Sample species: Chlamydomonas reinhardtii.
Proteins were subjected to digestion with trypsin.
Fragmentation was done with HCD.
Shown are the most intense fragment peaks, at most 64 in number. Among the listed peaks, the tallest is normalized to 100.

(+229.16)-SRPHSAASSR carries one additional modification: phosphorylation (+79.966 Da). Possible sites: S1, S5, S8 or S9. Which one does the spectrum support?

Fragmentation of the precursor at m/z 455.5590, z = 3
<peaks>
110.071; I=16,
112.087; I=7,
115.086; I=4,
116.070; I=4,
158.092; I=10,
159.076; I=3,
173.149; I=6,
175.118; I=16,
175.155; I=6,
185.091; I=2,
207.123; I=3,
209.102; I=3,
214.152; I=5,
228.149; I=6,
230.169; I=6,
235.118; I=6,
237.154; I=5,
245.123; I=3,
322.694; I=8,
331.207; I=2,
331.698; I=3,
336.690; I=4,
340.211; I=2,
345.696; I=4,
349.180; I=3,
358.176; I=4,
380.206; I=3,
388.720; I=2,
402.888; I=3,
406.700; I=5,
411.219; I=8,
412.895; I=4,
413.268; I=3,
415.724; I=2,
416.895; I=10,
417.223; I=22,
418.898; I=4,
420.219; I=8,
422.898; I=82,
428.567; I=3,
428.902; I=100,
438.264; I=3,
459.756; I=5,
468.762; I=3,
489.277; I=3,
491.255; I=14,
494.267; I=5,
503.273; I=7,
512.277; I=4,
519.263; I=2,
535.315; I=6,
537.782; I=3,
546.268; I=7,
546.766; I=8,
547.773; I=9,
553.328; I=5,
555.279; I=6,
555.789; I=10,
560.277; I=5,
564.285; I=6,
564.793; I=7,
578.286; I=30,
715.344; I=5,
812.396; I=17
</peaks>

The site is S1, and the peptide is written (+229.16)-S(+79.97)RPHSAASSR. Looking at y6 at 578.286, y7 at 715.344 and y8 at 812.396, the match is with S1, not with S5. Compatible with y5 at 491.255, y6 at 578.286 and y8 at 812.396: S1. Not compatible: S8. Ion evidence (y5 at 491.255, y6 at 578.286 and y8 at 812.396) fits S1, not S9.

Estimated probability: 0.99
Labelled peaks:
- 175.118: y1
- 349.180: y3
- 420.219: y4
- 491.255: y5
- 578.286: y6
- 715.344: y7
- 358.176: y7 2+
- 812.396: y8
- 406.700: y8 2+
- 158.092: y1-NH3
- 245.123: y2-NH3
- 560.277: y6-H2O
- 228.149: b2-H3PO4 2+
- 388.720: b5-H3PO4 2+
- 459.756: b7-H3PO4 2+
- 503.273: b8-H3PO4 2+
- 422.898: precursor-H3PO4 3+
- 159.076: internal-SA
- 207.123: internal-PH-CO
- 235.118: internal-PH
- 110.071: H immonium
- 112.087: R-NH3 immonium
- 230.169: intact tag